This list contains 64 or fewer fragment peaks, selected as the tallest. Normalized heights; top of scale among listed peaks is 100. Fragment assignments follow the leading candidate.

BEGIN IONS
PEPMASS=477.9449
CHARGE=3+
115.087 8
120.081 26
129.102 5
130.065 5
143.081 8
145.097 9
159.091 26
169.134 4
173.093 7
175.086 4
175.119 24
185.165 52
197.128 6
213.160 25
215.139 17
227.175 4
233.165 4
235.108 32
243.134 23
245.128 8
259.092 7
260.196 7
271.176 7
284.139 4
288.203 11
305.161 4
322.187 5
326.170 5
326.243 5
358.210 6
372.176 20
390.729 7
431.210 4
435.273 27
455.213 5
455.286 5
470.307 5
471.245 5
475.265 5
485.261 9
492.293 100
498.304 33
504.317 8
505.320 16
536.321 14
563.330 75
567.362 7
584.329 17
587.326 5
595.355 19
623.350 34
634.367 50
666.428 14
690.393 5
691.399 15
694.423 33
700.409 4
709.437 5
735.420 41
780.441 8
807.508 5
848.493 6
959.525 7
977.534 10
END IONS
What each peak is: 175.119 [y1+], 288.203 [y2+], 435.273 [y3+], 492.293 [y4+], 563.330 [y5+], 634.367 [y6+], 735.420 [y7+], 848.493 [y8+], 977.534 [y9+], 213.160 [b2+], 326.243 [b3+], 455.286 [b4+], 584.329 [b5+], 271.176 [y2-NH3+], 475.265 [y4-NH3+], 959.525 [y9-H2O+], 185.165 [a2+], 115.087 [internal AA-CO], 143.081 [internal AA], 145.097 [internal TA-CO], 173.093 [internal TA], 197.128 [internal LT-H2O], 215.139 [internal LT], 227.175 [internal IL], 243.134 [internal LE], 259.092 [internal EE], 372.176 [internal LEE], 485.261 [internal ILEE], 120.081 [imm(F)]
Proposed peptide: VILEELTAAGFLR, probability 99%
PTMs: none | Error: -0.3 ppm | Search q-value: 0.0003 | Source protein: Xaa-Pro dipeptidase (NEMVEDRAFT_v1g236342, A7RHF5) | Organism: Nematostella vectensis | Measured neutral mass: 1430.813 Da | Order not fixed by the main ion series: V1-I2

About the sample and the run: The sample comes from Nematostella vectensis. The protease used was trypsin. Analysis was carried out on Q Exactive. Processing: isotope clusters collapsed and converted to charge 1; other peaks left as measured.